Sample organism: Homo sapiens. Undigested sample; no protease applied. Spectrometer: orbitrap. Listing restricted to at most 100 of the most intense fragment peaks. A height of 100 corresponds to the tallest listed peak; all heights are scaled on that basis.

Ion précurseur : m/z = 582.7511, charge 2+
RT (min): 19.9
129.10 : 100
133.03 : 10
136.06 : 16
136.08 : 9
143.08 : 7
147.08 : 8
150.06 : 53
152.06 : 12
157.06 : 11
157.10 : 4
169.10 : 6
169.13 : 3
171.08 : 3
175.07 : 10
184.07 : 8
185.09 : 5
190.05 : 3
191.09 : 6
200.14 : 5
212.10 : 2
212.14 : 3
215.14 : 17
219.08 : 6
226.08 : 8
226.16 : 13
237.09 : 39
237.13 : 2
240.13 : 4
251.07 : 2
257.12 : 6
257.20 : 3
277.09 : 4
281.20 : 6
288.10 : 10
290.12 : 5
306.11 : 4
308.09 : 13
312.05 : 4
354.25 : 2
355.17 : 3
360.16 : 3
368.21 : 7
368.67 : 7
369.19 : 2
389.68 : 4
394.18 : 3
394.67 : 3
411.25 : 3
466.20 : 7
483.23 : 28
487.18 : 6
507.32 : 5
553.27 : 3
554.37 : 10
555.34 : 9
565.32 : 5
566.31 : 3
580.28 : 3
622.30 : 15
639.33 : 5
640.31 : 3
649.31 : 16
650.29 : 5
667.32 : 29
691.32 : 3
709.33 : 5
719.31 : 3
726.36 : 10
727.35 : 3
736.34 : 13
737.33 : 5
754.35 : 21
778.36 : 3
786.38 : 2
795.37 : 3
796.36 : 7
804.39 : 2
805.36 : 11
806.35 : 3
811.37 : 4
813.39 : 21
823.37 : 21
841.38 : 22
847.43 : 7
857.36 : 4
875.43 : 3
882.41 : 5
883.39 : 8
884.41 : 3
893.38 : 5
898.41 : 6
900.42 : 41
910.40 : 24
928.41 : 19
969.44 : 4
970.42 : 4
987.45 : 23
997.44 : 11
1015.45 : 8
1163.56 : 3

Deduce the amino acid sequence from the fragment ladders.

In neutral form, the 2+ precursor at m/z 582.7511 has a mass of 1163.488 Da.

Take a proton (1.007) as the start and read the b series from the N-terminus:
b2 212.10: +211.09 = a gap that fits N + P (order open)
b3 368.21: +156.11 = R
b4 483.23: +115.02 = D
b5 580.28: +97.05 = P
b6 667.32: +87.04 = S
b7 754.35: +87.03 = S
b8 841.38: +87.03 = S
b9 928.41: +87.03 = S
b10 1015.45: +87.04 = S
Delta (MH+ - H2O - last b): 131.03 = M

From these steps alone: [211.09]RDPSSSSSM.

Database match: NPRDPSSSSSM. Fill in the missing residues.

211.09: NP, 211.096 by calculation
Calculated mass 1163.488 Da; observed 1163.488 Da.

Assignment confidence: 0.99
Fragment matches:
y_1: 150.06
b_2: 212.10
y_2-H2O: 219.08
y_2: 237.09
y_3-H2O: 306.11
b_3: 368.21
b_7-H2O++: 368.67
int PRD: 369.19
b_4: 483.23
int PRDPS: 553.27
b_5: 580.28
int PRDPSS: 640.31
b_6-H2O: 649.31
b_6-NH3: 650.29
b_6: 667.32
a_7: 726.36
b_7-H2O: 736.34
b_7: 754.35
a_8: 813.39
b_8-H2O: 823.37
b_8: 841.38
a_9: 900.42
b_9-H2O: 910.40
b_9: 928.41
a_10: 987.45
b_10-H2O: 997.44
b_10: 1015.45